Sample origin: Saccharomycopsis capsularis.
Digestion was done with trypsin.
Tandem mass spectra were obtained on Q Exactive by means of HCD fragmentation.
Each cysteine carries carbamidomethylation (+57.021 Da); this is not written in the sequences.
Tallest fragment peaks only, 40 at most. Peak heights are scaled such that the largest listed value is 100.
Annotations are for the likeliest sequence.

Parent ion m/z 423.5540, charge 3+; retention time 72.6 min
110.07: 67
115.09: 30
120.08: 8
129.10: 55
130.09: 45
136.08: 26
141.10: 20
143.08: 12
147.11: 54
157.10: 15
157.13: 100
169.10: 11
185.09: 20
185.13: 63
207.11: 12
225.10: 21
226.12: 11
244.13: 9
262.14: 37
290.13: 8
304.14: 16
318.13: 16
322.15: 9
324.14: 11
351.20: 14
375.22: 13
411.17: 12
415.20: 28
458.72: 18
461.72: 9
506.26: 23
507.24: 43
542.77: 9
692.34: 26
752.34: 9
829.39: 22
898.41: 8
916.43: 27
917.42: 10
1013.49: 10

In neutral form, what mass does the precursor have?
1267.640 Da = 3 × (m/z − 1.00728).

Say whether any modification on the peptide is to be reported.
Nope.

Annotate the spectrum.
110.07 imm H; 115.09 int(AA-CO); 129.10 y1-H2O; 130.09 y1-NH3; 141.10 int(AP-CO); 143.08 int(AA); 147.11 y1; 157.10 int(PS-CO); 157.13 a2; 169.10 int(AP); 185.09 int(PS); 185.13 b2; 225.10 int(SH); 244.13 y2-H2O; 262.14 y2; 290.13 int(WM-CO); 304.14 int(PSH-H2O); 318.13 int(WM); 322.15 int(PSH); 324.14 int(HW); 375.22 y3; 411.17 int(SHW); 415.20 y6²⁺; 458.72 y7²⁺; 506.26 y4; 507.24 y8²⁺; 542.77 y9²⁺; 692.34 y5; 829.39 y6; 898.41 y7-H2O; 916.43 y7; 1013.49 y8

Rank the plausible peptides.
- LAAPSHWMLDK	secure

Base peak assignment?
m/z 157.13 corresponds to a2, i.e. the first 2 residues (LA), charge 1+, minus CO.

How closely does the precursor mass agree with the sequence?
m/z calculated: 423.5534. Resulting error: +1.4 ppm.

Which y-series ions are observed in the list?
y1, y2, y3, y4, y5, y6, y7, y8 and y9.